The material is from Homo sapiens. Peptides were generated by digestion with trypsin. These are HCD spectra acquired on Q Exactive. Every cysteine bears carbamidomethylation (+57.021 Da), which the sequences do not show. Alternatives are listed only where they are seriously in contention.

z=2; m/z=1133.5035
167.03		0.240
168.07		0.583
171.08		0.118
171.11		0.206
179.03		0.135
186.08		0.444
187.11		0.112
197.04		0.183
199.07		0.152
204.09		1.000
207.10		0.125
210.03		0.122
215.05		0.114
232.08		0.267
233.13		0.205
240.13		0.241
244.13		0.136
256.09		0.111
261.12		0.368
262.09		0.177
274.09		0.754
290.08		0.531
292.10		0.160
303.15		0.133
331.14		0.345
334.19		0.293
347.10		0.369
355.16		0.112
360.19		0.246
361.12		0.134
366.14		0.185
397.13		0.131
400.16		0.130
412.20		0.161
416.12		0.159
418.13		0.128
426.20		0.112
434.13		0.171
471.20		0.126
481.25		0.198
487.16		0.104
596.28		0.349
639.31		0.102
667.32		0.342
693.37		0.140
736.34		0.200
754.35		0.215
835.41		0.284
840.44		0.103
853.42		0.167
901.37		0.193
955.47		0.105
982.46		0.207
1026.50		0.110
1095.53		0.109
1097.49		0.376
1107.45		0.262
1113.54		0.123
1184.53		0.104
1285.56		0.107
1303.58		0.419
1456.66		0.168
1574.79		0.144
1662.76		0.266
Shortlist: {"VACEGSPYVPVHFDASVEDST": "85%"}
PTMs: only the fixed ones | Chemical formula: C98H144N24O36S | Monoisotopic mass: 2264.9896 Da | Bond coverage: 6 of 20 | Species: Homo sapiens | Measured neutral mass: 2264.992 Da | Order not shown by the fragments: V1-A2, E4-S6, P7-V9, P10-V11, H12-D19, S20-T21
Peaks accounted for: b2 at 171.11, y2 at 207.10, a3 at 303.15, b3 at 331.14, y10 at 1107.45, y12-H2O at 1285.56, y12 at 1303.58, y15 at 1662.76